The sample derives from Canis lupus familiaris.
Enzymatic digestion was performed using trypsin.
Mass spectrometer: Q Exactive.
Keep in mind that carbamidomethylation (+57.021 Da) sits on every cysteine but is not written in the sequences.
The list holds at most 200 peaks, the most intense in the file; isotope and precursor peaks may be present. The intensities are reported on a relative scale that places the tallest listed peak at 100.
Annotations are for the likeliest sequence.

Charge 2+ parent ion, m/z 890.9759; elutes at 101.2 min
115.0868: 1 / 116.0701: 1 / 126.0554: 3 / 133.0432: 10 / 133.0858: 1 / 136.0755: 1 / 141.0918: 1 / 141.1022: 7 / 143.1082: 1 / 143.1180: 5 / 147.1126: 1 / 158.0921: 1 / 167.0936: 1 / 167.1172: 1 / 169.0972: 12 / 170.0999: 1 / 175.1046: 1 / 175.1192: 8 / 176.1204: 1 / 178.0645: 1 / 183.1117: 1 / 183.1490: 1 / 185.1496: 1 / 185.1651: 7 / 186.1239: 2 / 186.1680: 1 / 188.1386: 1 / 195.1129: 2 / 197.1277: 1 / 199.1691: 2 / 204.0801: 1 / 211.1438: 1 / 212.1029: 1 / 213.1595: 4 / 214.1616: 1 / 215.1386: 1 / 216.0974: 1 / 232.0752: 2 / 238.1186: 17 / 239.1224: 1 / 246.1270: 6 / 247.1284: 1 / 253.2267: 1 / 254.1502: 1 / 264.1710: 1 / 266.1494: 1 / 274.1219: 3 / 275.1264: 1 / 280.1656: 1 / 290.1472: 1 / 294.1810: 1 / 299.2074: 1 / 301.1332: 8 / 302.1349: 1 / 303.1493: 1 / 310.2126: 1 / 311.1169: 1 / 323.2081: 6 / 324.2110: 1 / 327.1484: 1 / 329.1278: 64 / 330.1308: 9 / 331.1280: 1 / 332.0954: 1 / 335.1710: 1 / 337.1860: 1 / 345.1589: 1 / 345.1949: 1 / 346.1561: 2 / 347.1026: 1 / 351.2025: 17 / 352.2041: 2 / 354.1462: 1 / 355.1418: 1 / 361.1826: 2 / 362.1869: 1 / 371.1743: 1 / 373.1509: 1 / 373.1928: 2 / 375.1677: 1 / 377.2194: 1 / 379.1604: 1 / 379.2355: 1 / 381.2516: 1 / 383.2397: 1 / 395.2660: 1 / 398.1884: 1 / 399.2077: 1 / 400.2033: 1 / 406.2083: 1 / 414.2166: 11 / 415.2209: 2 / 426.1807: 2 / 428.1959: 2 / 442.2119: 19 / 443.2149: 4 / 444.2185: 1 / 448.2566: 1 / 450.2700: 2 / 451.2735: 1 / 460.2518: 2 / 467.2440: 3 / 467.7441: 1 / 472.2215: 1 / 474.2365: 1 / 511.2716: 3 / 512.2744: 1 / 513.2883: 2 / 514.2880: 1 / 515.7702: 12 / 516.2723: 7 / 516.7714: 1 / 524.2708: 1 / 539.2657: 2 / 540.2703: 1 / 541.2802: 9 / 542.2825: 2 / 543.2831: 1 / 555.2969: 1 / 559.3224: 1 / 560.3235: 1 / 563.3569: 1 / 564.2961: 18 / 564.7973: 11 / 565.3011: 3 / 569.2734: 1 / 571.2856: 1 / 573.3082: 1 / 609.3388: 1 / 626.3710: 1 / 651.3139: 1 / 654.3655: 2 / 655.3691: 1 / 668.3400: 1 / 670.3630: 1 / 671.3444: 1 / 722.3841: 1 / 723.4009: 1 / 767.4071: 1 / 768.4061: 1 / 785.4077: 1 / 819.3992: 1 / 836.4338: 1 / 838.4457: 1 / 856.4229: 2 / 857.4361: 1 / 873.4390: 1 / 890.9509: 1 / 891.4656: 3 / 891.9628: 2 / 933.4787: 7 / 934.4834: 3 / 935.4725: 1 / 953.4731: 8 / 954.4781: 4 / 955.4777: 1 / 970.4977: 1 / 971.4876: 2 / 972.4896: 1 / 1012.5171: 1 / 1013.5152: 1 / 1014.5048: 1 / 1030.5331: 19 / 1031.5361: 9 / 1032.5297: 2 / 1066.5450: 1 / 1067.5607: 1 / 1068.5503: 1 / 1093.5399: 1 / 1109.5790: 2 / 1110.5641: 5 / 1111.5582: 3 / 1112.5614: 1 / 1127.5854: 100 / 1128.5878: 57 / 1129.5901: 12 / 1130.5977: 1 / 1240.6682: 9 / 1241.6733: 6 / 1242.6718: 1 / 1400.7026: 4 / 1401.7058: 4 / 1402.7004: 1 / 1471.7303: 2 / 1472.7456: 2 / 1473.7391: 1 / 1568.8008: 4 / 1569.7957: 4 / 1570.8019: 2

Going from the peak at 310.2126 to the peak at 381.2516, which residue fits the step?
They sit 71.0390 apart, and that matches alanine (A) (residue mass 71.0371).

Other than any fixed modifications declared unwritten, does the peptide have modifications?
No modification to report.

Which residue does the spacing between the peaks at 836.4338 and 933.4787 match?
The step is 97.0449; proline (P) has residue mass 97.0528 and matches it.

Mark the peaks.
175.12 y1 +R | 290.15 y2 +D | 361.18 y3 +A | 460.25 y4 +V | 559.32 y5 +V | 722.38 y6 +Y | 836.43 y7 +N | 933.48 y8 +P | 467.24 y8++ | 1030.53 y9 +P | 515.77 y9++ | 1127.59 y10 +P | 564.30 y10++ | 1240.67 y11 +L | 1400.70 y12 +C | 1471.73 y13 +A | 1568.80 y14 +P | 213.16 b2 +VI | 310.21 b3 +P | 381.25 b4 +A | 541.28 b5 +C | 654.37 b6 +L | 158.09 y1-NH3 | 819.40 y7-NH3 | 1012.52 y9-H2O | 1013.52 y9-NH3 | 1109.58 y10-H2O | 1110.56 y10-NH3 | 555.30 y10-H2O++ | 185.17 a2 | 513.29 a5 | 626.37 a6 | 141.10 internal PA-CO | 167.12 internal PP-CO | 169.10 internal PA | 183.15 internal IP-CO | 195.11 internal PP | 204.08 internal AC-CO | 211.14 internal IP | 212.10 internal PN | 232.08 internal AC | 246.13 internal CL-CO | 274.12 internal CL | 329.13 internal PAC | 345.16 internal ACL | 371.17 internal CLP | 375.17 internal PNY | 406.21 internal PPPN | 442.21 internal IPAC | 472.22 internal PPNY | 474.24 internal PNYV | 539.27 internal PACLP | 569.27 internal PPPNY | 571.29 internal PPNYV | 668.34 internal PPPNYV | 133.04 imm. C(cam) | 136.08 imm. Y | 170.10 internal PA iso1 | 176.12 y1 iso1 | 186.17 a2 iso1 | 214.16 b2 iso1 | 247.13 internal CL-CO iso1 | 275.13 internal CL iso1 | 330.13 internal PAC iso1 | 362.19 y3 iso1 | 443.21 internal IPAC iso1 | 444.22 internal IPAC iso2 | 467.74 y8++ iso1 | 514.29 a5 iso1 | 516.27 y9++ iso1 | 516.77 y9++ iso2 | 540.27 internal PACLP iso1 | 542.28 b5 iso1 | 543.28 b5 iso2 | 560.32 y5 iso1 | 564.80 y10++ iso1 | 565.30 y10++ iso2 | 655.37 b6 iso1 | 934.48 y8 iso1 | 1031.54 y9 iso1 | 1111.56 y10-NH3 iso1 | 1112.56 y10-NH3 iso2 | 1128.59 y10 iso1 | 1129.59 y10 iso2 | 1130.60 y10 iso3 | 1241.67 y11 iso1 | 1242.67 y11 iso2 | 1401.71 y12 iso1 | 1402.70 y12 iso2 | 1472.75 y13 iso1 | 1473.74 y13 iso2 | 1569.80 y14 iso1 | 1570.80 y14 iso2

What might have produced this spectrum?
* VIPACLPPPNYVVADR (confidence 99%)

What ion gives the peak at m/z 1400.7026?
Identity of m/z 1400.7026: y12 - the last 12 residues (CLPPPNYVVADR), charge 1+.

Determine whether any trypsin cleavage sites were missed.
No missed cleavages.

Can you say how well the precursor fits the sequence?
The theoretical value, m/z 890.9744, yields a relative error of +1.7 ppm.

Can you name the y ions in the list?
y1, y2, y3, y4, y5, y6, y7, y8, y9, y10, y11, y12, y13 and y14.